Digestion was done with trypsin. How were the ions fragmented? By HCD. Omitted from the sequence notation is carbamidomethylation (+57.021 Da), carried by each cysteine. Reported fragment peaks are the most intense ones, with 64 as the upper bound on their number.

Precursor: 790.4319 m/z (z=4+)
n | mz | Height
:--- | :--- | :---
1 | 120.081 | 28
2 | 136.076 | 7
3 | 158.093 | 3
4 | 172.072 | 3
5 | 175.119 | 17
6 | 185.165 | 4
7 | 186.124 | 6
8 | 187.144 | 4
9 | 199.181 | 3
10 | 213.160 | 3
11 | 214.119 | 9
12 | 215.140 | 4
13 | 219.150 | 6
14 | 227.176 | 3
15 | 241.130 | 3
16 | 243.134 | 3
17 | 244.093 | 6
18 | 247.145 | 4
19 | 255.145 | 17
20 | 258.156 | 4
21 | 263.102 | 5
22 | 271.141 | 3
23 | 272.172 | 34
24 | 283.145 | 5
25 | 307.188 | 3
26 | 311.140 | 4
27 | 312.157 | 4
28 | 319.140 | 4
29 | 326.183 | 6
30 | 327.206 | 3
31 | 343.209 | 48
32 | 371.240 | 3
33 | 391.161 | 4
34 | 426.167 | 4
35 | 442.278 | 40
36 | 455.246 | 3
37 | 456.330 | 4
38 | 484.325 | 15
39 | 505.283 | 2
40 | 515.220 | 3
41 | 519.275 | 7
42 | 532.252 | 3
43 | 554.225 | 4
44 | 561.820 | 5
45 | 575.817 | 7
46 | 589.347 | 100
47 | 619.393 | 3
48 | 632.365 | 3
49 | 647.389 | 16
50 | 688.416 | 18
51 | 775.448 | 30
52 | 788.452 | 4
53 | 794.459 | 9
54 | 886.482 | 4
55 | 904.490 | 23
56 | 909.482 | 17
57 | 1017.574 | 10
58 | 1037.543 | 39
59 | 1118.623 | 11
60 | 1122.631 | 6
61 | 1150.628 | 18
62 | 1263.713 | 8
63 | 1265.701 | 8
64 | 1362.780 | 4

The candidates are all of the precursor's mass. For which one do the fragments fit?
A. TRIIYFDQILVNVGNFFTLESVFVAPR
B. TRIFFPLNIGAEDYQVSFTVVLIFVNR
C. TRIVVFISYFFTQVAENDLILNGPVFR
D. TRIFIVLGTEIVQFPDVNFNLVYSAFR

Best fit: A

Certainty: 99%
Fragment annotation:
| m/z | ion |
|---|---|
| 120.08 | F immonium |
| 136.08 | Y immonium |
| 158.09 | y1-17 |
| 172.07 | internal GN |
| 175.12 | y1 |
| 185.17 | internal LV-28 |
| 186.12 | b3^2 |
| 187.14 | internal TL-28 |
| 199.18 | internal II-28 |
| 213.16 | internal LV |
| 214.12 | internal VN |
| 215.14 | internal TL |
| 219.15 | internal VF-28 |
| 227.18 | internal II |
| 241.13 | b2-17 |
| 243.13 | internal LE |
| 244.09 | internal DQ |
| 247.15 | internal VF |
| 255.15 | y2-17 |
| 258.16 | b2 |
| 263.10 | internal FD |
| 271.14 | internal NVG |
| 272.17 | y2 |
| 283.15 | internal YF-28 |
| 311.14 | internal YF |
| 319.14 | internal GNF |
| 326.18 | y3-17 |
| 327.21 | internal LVN |
| 343.21 | y3 |
| 371.24 | b3 |
| 391.16 | internal FDQ |
| 426.17 | internal YFD |
| 442.28 | y4 |
| 455.25 | b7^2 |
| 456.33 | a4 |
| 484.33 | b4 |
| 519.28 | b8^2 |
| 554.23 | internal YFDQ |
| 575.82 | b9^2 |
| 589.35 | y5 |
| 619.39 | a5 |
| 632.37 | b10^2 |
| 647.39 | b5 |
| 688.42 | y6 |
| 775.45 | y7 |
| 788.45 | b13^2 |
| 794.46 | b6 |
| 886.48 | y8-18 |
| 904.49 | y8 |
| 909.48 | b7 |
| 1017.57 | y9 |
| 1037.54 | b8 |
| 1118.62 | y10 |
| 1122.63 | a9 |
| 1150.63 | b9 |
| 1263.71 | b10 |
| 1265.70 | y11 |
| 1362.78 | b11 |